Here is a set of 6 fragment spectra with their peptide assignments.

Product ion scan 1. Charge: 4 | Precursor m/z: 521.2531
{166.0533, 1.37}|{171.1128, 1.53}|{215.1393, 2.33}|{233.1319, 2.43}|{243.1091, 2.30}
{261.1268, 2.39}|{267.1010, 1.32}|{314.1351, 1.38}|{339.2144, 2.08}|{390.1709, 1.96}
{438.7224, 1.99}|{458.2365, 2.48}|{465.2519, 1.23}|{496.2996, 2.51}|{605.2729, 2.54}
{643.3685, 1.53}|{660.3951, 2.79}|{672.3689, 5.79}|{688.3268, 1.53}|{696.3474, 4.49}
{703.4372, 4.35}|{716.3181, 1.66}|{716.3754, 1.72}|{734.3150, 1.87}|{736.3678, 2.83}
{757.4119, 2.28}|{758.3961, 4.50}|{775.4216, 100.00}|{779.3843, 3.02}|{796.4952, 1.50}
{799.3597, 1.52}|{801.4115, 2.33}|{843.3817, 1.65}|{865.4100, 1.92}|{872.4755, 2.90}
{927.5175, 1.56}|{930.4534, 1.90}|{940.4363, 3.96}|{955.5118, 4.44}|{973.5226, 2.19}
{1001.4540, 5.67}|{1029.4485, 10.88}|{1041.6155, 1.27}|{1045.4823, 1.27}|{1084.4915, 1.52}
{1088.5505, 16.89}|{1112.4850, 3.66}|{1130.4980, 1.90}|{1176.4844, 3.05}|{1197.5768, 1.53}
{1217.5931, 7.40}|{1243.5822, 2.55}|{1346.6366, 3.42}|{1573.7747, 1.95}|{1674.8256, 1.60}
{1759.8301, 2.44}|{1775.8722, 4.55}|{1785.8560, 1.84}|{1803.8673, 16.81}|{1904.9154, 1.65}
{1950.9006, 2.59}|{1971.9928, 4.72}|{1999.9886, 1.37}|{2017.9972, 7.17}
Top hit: RRSIFDPTDEEARTEM(ox)L
Chance of being right: 99%
Monoisotopic mass: 2080.9848 Da; Precursor mass error: -0.7 ppm; Bond coverage: 11 of 16; Protein match: Hydroxyacid-oxoacid transhydrogenase, mitochondrial (hphd-1, Q9U2M4); Residues: 292-308; Observed mass: 2080.983 Da
Fragment matches:
736.3678	y6
865.4100	y7
660.3951	b5
775.4216	b6
872.4755	b7
973.5226	b8
1088.5505	b9
1217.5931	b10
1346.6366	b11
1573.7747	b13
1674.8256	b14
1803.8673	b15
1950.9006	b16
215.1393	y2-CH4SO
261.1268	y2-H2O
390.1709	y3-H2O
672.3689	y6-CH4SO
801.4115	y7-CH4SO
930.4534	y8-CH4SO
1045.4823	y9-CH4SO
1243.5822	y11-CH4SO
496.2996	b4-NH3
643.3685	b5-NH3
757.4119	b6-H2O
758.3961	b6-NH3
955.5118	b8-H2O
1785.8560	b15-H2O
1775.8722	a15
314.1351	internal DPT
458.2365	internal EART

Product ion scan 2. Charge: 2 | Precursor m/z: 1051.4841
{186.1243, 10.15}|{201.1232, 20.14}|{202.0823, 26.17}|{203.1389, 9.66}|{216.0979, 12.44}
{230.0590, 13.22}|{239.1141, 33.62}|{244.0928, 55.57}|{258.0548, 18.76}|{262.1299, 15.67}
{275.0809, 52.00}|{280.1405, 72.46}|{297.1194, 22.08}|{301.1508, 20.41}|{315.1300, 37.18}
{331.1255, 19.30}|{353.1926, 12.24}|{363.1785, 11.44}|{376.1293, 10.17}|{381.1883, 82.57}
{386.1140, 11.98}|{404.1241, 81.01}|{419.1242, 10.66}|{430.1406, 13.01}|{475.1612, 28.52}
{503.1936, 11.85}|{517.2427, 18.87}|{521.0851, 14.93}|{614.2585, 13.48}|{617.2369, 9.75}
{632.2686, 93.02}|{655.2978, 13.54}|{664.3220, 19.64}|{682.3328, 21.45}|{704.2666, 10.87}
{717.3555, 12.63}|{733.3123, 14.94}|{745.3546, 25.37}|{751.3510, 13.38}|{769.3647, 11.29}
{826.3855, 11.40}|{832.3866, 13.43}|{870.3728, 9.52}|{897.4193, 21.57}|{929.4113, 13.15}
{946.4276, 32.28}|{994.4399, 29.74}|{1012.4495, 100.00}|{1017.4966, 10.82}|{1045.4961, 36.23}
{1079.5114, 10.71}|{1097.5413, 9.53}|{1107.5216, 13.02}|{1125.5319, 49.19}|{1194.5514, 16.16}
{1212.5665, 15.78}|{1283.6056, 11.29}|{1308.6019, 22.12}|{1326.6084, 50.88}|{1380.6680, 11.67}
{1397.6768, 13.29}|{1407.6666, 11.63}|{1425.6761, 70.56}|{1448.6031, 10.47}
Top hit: AAHTPGFSGADISNVC(cam)NEAAL
Chance of being right: 99%
Monoisotopic mass: 2100.9535 Da; Precursor mass error: +0.1 ppm; Bond coverage: 12 of 20; Protein match: AFG3-like protein spg-7 (spg-7, Q9N3T5); Residues: 495-515; Observed mass: 2100.954 Da
Fragment matches:
203.1389	y2
280.1405	b3
381.1883	b4
682.3328	b7
769.3647	b8
826.3855	b9
897.4193	b10
1012.4495	b11
1125.5319	b12
1212.5665	b13
1326.6084	b14
1425.6761	b15
262.1299	b3-H2O
363.1785	b4-H2O
664.3220	b7-H2O
751.3510	b8-H2O
994.4399	b11-H2O
1107.5216	b12-H2O
1194.5514	b13-H2O
1308.6019	b14-H2O
655.2978	b14-NH3 2+
1407.6666	b15-H2O
353.1926	a4
1097.5413	a12
1397.6768	a15
201.1232	internal IS
202.0823	internal SN
216.0979	internal SGA
239.1141	internal HT
244.0928	internal NE
275.0809	internal C(cam)N
297.1194	internal NEA-H2O
301.1508	internal SNV
315.1300	internal NEA
331.1255	internal SGAD
386.1140	internal C(cam)NE-H2O
404.1241	internal C(cam)NE
475.1612	internal C(cam)NEA
503.1936	internal VC(cam)NE
517.2427	internal PGFSGA

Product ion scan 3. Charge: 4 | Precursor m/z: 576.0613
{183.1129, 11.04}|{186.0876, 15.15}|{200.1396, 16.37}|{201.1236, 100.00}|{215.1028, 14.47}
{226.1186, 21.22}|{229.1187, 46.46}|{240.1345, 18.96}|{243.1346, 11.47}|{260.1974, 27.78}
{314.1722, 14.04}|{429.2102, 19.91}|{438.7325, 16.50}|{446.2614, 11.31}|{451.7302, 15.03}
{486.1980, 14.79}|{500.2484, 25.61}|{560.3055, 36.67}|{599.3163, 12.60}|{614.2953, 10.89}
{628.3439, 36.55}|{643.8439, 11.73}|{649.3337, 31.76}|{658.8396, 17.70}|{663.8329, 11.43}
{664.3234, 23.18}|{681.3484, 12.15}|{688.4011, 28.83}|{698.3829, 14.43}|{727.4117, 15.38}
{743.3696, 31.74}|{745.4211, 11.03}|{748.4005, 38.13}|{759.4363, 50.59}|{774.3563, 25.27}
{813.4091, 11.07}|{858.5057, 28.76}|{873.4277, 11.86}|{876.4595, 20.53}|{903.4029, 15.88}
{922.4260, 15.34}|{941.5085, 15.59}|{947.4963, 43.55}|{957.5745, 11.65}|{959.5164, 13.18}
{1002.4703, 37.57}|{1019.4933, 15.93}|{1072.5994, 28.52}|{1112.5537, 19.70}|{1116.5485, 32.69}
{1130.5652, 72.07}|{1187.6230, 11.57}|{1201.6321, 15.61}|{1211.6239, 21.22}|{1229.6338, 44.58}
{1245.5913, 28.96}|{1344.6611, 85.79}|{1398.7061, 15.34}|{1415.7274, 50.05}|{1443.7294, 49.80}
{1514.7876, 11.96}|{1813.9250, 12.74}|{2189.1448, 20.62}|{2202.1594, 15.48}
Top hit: VEKDRDMQKVDVVAKNADKL
Chance of being right: 99%
Monoisotopic mass: 2300.2158 Da; Precursor mass error: +0.1 ppm; Bond coverage: 14 of 19; Protein match: U3 small nucleolar RNA-associated protein 15 homolog (CELE_Y23H5B.5, Q9N477); Residues: 359-378; Observed mass: 2300.216 Da
Fragment matches:
260.1974	y2
446.2614	y4
560.3055	y5
688.4011	y6
759.4363	y7
858.5057	y8
957.5745	y9
1072.5994	y10
2202.1594	y19
229.1187	b2
628.3439	b5
743.3696	b6
1002.4703	b8
1130.5652	b9
1229.6338	b10
1344.6611	b11
1443.7294	b12
681.3484	b18 3+
1112.5537	b9-H2O
1211.6239	b10-H2O
663.8329	b11-H2O 2+
664.3234	b11-NH3 2+
201.1236	a2
1201.6321	a10
1415.7274	a12
186.0876	internal NA
200.1396	internal AK
215.1028	internal VD
314.1722	internal VDV
429.2102	internal KNAD

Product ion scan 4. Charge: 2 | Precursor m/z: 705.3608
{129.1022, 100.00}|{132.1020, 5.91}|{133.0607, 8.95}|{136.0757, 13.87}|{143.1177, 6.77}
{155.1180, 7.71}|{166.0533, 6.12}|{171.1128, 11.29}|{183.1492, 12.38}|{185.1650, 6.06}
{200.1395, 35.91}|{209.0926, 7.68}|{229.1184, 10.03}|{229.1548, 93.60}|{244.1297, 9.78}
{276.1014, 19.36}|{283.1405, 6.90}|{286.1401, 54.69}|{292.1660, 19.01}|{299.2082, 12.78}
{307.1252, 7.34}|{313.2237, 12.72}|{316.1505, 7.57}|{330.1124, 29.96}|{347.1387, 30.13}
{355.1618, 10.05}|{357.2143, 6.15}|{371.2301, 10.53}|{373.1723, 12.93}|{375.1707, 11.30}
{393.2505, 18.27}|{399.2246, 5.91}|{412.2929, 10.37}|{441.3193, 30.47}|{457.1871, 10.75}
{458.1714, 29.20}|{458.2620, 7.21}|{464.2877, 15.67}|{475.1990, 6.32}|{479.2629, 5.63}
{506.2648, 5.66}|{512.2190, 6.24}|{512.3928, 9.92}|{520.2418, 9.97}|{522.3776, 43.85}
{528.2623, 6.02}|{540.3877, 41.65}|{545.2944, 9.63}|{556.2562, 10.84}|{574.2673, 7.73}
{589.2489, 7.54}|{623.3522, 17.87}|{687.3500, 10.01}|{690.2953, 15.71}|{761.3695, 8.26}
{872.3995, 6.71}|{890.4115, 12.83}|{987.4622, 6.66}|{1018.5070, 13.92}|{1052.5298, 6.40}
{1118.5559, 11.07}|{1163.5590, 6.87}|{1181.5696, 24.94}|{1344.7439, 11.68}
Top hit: YKSITKDSEEPL
Chance of being right: 90%
Monoisotopic mass: 1408.7086 Da; Precursor mass error: -1.1 ppm; Bond coverage: 5 of 11; Protein match: Endoplasmin homolog (enpl-1, Q22235); Residues: 338-349; Observed mass: 1408.707 Da
Fragment matches:
132.1020	y1
229.1548	y2
574.2673	y5
1118.5559	y10
292.1660	b2
1052.5298	b9
1181.5696	b10
556.2562	y5-H2O
1163.5590	b10-H2O
136.0757	imm(Y)

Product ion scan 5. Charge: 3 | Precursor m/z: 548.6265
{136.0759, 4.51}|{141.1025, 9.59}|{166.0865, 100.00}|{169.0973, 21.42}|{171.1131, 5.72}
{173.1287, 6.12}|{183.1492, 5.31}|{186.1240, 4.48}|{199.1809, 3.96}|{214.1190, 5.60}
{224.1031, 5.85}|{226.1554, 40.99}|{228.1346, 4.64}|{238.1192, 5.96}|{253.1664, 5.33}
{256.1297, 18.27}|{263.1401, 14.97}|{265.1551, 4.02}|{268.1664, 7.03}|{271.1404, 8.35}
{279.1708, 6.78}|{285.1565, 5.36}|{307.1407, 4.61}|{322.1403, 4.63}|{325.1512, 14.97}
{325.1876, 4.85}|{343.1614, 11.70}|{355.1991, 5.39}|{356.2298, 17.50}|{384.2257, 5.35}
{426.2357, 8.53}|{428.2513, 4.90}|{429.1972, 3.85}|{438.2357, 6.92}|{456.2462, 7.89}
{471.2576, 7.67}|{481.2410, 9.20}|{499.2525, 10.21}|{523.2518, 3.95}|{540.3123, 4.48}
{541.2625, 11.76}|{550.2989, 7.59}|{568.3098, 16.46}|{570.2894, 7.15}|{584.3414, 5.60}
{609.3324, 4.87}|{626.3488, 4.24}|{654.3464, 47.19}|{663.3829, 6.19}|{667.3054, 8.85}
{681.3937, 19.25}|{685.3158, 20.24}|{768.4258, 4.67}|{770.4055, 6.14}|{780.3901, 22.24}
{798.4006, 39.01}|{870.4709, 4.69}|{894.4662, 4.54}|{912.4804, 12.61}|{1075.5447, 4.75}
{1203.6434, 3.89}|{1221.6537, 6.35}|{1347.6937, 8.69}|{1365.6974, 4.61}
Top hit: GSPKEADLPKPASSLF
Chance of being right: 90%
Monoisotopic mass: 1642.8566 Da; Precursor mass error: +0.6 ppm; Bond coverage: 6 of 15; Protein match: Nuclear pore complex protein npp-16 (npp-16, Q7K6X4); Residues: 270-285; Observed mass: 1642.858 Da
Fragment matches:
166.0865	y1
279.1708	y2
499.2525	b5
570.2894	b6
685.3158	b7
343.1614	b7 2+
798.4006	b8
1365.6974	b14
224.1031	b3-H2O
481.2410	b5-H2O
667.3054	b7-H2O
780.3901	b8-H2O
1347.6937	b14-H2O
214.1190	a3
471.2576	a5
770.4055	a8
238.1192	internal PAS-H2O
256.1297	internal PAS
355.1991	internal PKE
384.2257	internal KPAS
426.2357	internal PKEA
429.1972	internal EADL
456.2462	internal PASSL
541.2625	internal PKEAD
568.3098	internal PKPASS
654.3464	internal PKEADL

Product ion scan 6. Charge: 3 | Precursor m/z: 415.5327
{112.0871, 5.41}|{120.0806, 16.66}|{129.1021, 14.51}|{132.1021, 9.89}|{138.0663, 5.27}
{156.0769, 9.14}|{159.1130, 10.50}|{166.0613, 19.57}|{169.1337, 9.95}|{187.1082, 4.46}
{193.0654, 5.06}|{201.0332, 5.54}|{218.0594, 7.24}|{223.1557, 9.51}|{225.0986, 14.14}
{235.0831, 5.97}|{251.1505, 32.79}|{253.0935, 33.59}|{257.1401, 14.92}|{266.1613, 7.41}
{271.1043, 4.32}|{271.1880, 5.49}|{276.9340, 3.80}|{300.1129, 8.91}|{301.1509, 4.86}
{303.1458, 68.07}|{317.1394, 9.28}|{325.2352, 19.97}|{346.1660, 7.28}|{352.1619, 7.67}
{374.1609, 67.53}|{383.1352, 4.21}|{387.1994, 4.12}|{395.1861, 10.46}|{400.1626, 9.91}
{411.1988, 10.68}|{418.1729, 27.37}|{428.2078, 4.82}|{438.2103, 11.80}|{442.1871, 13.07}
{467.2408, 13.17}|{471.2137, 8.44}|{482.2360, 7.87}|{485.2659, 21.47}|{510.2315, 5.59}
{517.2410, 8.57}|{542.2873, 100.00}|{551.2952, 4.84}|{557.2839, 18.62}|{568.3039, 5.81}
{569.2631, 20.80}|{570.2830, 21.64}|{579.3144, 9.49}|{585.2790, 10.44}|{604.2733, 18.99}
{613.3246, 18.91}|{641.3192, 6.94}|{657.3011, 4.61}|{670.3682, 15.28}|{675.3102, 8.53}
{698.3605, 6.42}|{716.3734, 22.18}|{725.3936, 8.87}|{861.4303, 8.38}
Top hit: GC(cam)RPVASVDHF
Chance of being right: 99%
Monoisotopic mass: 1243.5768 Da; Precursor mass error: -0.4 ppm; Bond coverage: 8 of 10; Protein match: T-complex protein 1 subunit delta (cct-4, P47208); Residues: 341-351; Observed mass: 1243.576 Da
Fragment matches:
303.1458	y2
418.1729	y3
517.2410	y4
604.2733	y5
675.3102	y6
218.0594	b2
374.1609	b3
471.2137	b4
570.2830	b5
641.3192	b6
400.1626	y3-H2O
657.3011	y6-H2O
585.2790	y10-H2O 2+
346.1660	a3
542.2873	a5
613.3246	a6
352.1619	internal VDH
112.0871	imm(R-NH3)
120.0806	imm(F)

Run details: Material from Caenorhabditis elegans was analysed. Peptides were generated by digestion with chymotrypsin.